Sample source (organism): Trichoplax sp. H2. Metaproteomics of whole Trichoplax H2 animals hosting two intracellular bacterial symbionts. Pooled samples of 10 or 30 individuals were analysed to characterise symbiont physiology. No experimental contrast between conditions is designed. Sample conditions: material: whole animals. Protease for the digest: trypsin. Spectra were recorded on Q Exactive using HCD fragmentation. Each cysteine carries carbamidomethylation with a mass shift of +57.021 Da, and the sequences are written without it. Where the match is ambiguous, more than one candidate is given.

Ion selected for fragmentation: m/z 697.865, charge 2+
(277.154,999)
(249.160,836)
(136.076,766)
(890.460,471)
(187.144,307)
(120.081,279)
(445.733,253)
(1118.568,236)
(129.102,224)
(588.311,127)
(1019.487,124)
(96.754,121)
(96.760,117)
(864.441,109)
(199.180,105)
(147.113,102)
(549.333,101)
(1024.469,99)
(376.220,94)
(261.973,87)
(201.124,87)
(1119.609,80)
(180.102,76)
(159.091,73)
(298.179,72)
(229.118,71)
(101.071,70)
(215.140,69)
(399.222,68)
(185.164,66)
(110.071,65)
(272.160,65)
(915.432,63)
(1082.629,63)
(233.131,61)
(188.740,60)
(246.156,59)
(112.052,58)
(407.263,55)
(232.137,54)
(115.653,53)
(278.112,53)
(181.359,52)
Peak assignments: 120.081 (imm F); 129.102 (y1-H2O); 136.076 (imm Y); 147.113 (y1); 201.124 (int. VE-CO); 229.118 (int. VE); 249.160 (a2); 277.154 (b2); 376.220 (b3); 407.263 (y3); 445.733 (y8^2); 549.333 (y5); 890.460 (y8); 1019.487 (y9); 1118.568 (y10)
Leading candidate: YLVEPEDAAFLK 0.99
Formula: C66H99N13O20; Calculated monoisotopic mass: 1393.7129 Da; Backbone bonds with an ion: 6 of 11